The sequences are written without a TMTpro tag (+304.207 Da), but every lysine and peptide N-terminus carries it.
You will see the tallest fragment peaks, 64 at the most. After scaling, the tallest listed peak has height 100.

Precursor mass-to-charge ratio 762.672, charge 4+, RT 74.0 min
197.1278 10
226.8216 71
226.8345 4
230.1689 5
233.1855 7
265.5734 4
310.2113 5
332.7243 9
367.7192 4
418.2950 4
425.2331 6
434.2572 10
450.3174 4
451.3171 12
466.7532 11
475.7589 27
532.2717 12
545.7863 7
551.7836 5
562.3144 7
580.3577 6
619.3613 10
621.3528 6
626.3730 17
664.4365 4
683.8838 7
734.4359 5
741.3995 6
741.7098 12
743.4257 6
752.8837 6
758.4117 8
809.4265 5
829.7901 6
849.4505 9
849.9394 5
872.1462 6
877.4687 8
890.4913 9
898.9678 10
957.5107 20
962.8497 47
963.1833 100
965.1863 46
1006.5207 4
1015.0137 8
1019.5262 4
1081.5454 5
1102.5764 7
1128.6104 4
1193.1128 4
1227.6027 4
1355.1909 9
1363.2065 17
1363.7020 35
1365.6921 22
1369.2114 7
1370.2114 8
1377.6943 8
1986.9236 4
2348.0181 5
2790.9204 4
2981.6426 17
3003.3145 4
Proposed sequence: EQWGKLTDDDMTIIEGKR - 0.90
PTMs: only the fixed ones; Molecular formula: C115[13C]21H222N28[15N]6O41S; Calculated mass: 3046.6579 Da; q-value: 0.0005; Neutral mass: 3046.659 Da; Order not shown by the fragments: W3-K5, L6-D8, M11-T12, I13-E15, G16-R18
What each peak is:
mz,ion
664.4365,y3
332.7243,y3++
626.3730,y8++
683.8838,y9++
741.3995,y10++
872.1462,y17+++
434.2572,b1
562.3144,b2
619.3613,b5++
898.9678,b10++
1015.0137,b12++
758.4117,prec-NH3++++

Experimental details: The protease here was trypsin. The spectra were recorded on Orbitrap Fusion Lumos.